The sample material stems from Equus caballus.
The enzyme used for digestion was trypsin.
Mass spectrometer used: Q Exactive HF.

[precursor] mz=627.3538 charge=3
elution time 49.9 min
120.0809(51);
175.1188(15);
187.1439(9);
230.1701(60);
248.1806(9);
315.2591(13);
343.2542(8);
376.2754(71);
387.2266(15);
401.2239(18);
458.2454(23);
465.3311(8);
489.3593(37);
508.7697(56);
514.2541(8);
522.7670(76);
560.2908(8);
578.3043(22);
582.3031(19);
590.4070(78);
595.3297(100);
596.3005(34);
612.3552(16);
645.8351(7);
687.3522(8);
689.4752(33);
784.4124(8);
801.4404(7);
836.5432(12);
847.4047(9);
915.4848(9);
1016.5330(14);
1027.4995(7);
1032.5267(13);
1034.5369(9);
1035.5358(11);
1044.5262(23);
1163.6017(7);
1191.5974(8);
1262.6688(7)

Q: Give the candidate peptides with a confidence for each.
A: (+229.16)-RTNAENEFVTIK(+229.16) (confident)

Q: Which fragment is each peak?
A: 120.0809 Imm-F, 230.1701 whole tag, 376.2754 y1, 401.2239 b5(2+), 458.2454 b6(2+), 489.3593 y2, 514.2541 b7-NH3(2+), 522.7670 b7(2+), 590.4070 y3, 596.3005 b8(2+), 645.8351 b9(2+), 687.3522 b10-H2O(2+), 689.4752 y4, 784.4124 b5-NH3, 801.4404 b5, 836.5432 y5, 915.4848 b6, 1016.5330 a7, 1027.4995 b7-NH3, 1044.5262 b7, 1163.6017 a8, 1191.5974 b8

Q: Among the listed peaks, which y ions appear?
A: y1, y2, y3, y4 and y5.

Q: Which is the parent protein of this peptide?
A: Keratin, type II cytoskeletal 1 (KRT1, P04264, Homo sapiens), residues 277 to 288 (shared; other genes: 1).